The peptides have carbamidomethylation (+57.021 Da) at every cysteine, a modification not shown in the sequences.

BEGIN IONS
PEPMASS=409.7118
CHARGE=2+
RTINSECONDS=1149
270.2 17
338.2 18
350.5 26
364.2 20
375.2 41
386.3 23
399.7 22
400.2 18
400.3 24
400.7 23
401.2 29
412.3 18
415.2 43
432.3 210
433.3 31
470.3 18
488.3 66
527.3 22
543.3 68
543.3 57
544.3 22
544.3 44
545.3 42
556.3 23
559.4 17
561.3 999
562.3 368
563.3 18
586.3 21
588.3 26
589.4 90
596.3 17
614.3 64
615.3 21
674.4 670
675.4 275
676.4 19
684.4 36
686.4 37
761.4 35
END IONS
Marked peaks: y3 (432.3), y4 (561.3), y5 (674.4), y6 (761.4), b6 (614.3), y3-NH3 (415.2), b6-H2O (596.3), a6 (586.3), precursor-H2O^2 (400.7), y3 iso1 (433.3), y4 iso1 (562.3), b6 iso1 (615.3), y5 iso1 (675.4)
Call: GSLERAW
Certainty: 99%
Not ruled out: none in contention
Mods: none; Molecular formula: C36H55N11O11; Precursor error: +1.0 ppm; Share of listed intensity explained: 76%; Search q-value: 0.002; Protein: Protein kinase C and casein kinase substrate in neurons protein 1 (PACSIN1, Q9BY11); Taxon: Homo sapiens

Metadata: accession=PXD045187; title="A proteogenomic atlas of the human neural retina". In terms of species, the sample is from Homo sapiens. Digested with chymotrypsin. Acquisition instrument: timsTOF Pro 2. Expect fragment mass errors of up to 0.5 m/z.